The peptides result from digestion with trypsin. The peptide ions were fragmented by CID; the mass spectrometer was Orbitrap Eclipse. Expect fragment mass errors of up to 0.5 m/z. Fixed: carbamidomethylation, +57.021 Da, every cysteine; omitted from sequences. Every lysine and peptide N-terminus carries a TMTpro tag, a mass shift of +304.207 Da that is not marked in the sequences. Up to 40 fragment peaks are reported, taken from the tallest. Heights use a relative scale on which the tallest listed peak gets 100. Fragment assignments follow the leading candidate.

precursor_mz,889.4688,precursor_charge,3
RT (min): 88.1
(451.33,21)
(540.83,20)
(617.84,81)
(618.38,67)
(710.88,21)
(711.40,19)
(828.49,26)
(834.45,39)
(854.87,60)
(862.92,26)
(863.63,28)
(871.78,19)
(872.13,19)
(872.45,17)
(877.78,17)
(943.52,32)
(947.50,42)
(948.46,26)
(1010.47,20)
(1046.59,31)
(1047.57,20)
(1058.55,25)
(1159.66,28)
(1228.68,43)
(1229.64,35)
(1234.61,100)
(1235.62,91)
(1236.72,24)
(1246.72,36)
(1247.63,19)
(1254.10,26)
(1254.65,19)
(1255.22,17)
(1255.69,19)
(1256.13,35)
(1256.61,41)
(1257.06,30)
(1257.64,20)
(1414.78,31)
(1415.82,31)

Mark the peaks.
y8 at 1234.61; y8 13C at 1235.62; y8 2+ at 617.84; b9-H2O at 1228.68; b6 at 947.50; b5 at 834.45; b9 at 1246.72; b9-H2O 13C at 1229.64; y5 at 943.52; b7 at 1046.59; b10-H2O at 1414.78; b10-H2O 13C at 1415.82; b8 at 1159.66; b13 2+ at 862.92; y4 at 828.49; b6 13C at 948.46; y1 at 451.33; y9 2+ at 710.88; y15 2+ at 1010.47; b7 13C at 1047.57; y6 2+ at 540.83; b9 13C at 1247.63

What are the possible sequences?
1. VEDGELVLSWPGHDEFTK (firm, 99%)

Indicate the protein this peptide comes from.
NTP pyrophosphohydrolase including oxidative damage repair enzyme (KY5_4336, A0A291QCZ6), residues 266 to 283.

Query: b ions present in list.
b5, b6, b7, b8, b9 and b13.

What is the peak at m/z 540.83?
mz=540.83; ion=y6 2+; description=the last 6 residues (HDEFTK), charge 2+